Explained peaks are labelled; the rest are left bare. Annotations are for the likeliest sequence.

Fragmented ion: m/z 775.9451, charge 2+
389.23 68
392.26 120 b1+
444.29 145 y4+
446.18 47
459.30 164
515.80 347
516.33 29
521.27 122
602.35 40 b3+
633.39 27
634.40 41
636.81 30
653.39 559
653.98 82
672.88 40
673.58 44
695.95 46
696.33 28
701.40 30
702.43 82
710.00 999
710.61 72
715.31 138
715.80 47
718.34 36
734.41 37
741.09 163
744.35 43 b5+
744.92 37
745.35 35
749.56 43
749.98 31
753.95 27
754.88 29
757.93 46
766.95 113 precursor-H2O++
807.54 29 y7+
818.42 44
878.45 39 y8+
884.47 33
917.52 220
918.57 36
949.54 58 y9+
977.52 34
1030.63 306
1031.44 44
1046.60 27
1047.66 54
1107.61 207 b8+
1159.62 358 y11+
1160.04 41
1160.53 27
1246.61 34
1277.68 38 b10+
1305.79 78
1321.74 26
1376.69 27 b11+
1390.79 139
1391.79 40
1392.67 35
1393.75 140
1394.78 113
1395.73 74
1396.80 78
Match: (+304.21)-SPLAAFTDAVVR
Confidence in the match: very high
Runners-up: none in contention
Molecular formula: C64[13C]7H116N16[15N]2O20
Monoisotopic mass: 1549.8789 Da
Bonds covered: 7 of 11
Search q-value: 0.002
Protein match: ATP-binding protein (KY5_5832, A0A291QGC5)
Protein positions: 246-257
Organism: Streptomyces formicae
Observed mass: 1549.876 Da
Residues the ladder does not order: P2-L3, F6-D8, A9-V10

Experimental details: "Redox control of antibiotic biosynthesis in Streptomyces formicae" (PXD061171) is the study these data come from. Organism: Streptomyces formicae. Recorded for this sample: material: whole-cell biomass; medium: SFM agar; time: 5 days growth. The protein sample was treated with trypsin for digestion. Spectra were recorded on Orbitrap Eclipse using CID fragmentation. MS2 resolution: low (0.5 m/z tolerance).